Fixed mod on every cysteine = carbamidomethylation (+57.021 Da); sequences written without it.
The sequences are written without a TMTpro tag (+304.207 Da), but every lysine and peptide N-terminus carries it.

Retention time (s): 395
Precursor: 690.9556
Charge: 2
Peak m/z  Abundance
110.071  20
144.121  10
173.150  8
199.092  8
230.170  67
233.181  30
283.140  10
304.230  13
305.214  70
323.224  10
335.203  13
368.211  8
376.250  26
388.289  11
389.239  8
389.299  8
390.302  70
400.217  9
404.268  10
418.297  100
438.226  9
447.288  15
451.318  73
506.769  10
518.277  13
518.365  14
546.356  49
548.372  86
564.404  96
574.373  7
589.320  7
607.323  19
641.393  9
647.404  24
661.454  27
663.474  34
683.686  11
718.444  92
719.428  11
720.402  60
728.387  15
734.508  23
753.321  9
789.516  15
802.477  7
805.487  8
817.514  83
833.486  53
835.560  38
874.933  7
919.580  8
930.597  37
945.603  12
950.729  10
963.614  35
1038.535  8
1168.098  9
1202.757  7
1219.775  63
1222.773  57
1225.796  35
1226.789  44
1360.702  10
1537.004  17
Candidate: LQTAVLK
Match confidence: 0.99
Chemical formula: C51[13C]14H115N11[15N]4O16 | Theoretical neutral mass: 1379.8997 Da | Error: -2.2 ppm | Cleavages seen: 6 of 6 | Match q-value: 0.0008 | Protein match: Caldesmon (CALD1, Q05682) | Location: 428-434 | Measured neutral mass: 1379.897 Da
Identified fragments: 305.214 = whole tag | 390.302 = a1 | 400.217 = internal-QTAV | 418.297 = b1 | 451.318 = y1 | 518.365 = a2 | 546.356 = b2 | 564.404 = y2 | 647.404 = b3 | 663.474 = y3 | 718.444 = b4 | 734.508 = y4 | 789.516 = a5 | 817.514 = b5 | 835.560 = y5 | 930.597 = b6 | 945.603 = y6-H2O | 963.614 = y6
Apparently also in the isolation window: AACLLPK, 2+, precursor 690.93. Ions: 447.288 = b2 | 548.372 = y2 | 607.323 = b3 | 661.454 = y3 | 720.402 = b4 | 833.486 = b5

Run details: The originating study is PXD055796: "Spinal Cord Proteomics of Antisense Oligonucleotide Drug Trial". Sample origin: Homo sapiens. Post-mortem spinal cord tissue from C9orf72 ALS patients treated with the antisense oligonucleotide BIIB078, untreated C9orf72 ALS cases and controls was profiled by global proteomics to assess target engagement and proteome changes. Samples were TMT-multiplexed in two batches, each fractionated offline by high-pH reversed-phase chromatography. Recorded for this sample: run type: fraction series; material: spinal cord tissue; extract: high-pH reversed-phase peptide fraction; fraction: 24. Digestion enzyme: trypsin. Acquisition details: instrument Orbitrap Astral, fragmentation HCD.